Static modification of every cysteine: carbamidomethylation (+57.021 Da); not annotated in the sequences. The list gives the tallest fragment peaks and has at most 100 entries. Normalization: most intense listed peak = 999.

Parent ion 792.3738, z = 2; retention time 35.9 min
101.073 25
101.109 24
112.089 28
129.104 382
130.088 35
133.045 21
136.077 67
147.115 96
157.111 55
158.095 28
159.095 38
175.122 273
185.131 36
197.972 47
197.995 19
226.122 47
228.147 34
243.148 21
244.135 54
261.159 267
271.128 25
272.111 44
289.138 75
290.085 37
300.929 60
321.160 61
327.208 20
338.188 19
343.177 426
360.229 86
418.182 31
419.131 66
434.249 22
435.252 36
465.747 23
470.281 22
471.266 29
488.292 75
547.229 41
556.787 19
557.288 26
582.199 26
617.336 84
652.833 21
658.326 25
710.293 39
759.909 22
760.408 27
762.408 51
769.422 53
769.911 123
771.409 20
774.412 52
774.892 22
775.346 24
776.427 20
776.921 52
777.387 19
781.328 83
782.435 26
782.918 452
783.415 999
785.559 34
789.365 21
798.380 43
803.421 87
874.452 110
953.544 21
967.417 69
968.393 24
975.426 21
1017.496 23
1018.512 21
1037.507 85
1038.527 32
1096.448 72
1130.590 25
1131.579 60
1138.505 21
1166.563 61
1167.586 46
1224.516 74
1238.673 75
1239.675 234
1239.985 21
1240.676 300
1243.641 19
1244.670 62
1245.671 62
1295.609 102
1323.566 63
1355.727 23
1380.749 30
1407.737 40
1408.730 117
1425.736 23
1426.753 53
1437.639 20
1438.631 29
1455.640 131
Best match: KCEEYAWEQVNK [high]
Modified residues: only the fixed ones; Precursor error: +15.4 ppm; Bond coverage: 11 of 11; Organism: Carnobacterium divergens; Observed mass: 1582.733 Da; Order not fixed by the main ion series: none
What each peak is: 147.115 = y_1, 261.159 = y_2, 360.229 = y_3, 488.292 = y_4, 617.336 = y_5, 803.421 = y_6, 874.452 = y_7, 1037.507 = y_8, 1166.563 = y_9, 1295.609 = y_10, 1455.640 = y_11, 289.138 = b_2, 418.182 = b_3, 547.229 = b_4, 710.293 = b_5, 781.328 = b_6, 967.417 = b_7, 1096.448 = b_8, 1224.516 = b_9, 1437.639 = b_11, 129.104 = y_1-H2O, 130.088 = y_1-NH3, 243.148 = y_2-H2O, 244.135 = y_2-NH3, 470.281 = y_4-H2O, 471.266 = y_4-NH3, 1438.631 = y_11-NH3, 271.128 = b_2-H2O, 272.111 = b_2-NH3, 101.109 = a_1, 419.131 = int. CEE, 582.199 = int. CEEY, 101.073 = imm. Q, 133.045 = imm. C(cam), 136.077 = imm. Y, 159.095 = imm. W

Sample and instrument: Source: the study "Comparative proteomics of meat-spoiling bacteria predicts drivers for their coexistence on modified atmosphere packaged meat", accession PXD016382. Conditions of this sample: material: bacterial cells; medium: meat simulation medium; time: exponential growth phase. Enzyme: trypsin. Fragmentation was carried out by HCD, with Q Exactive HF-X as the instrument.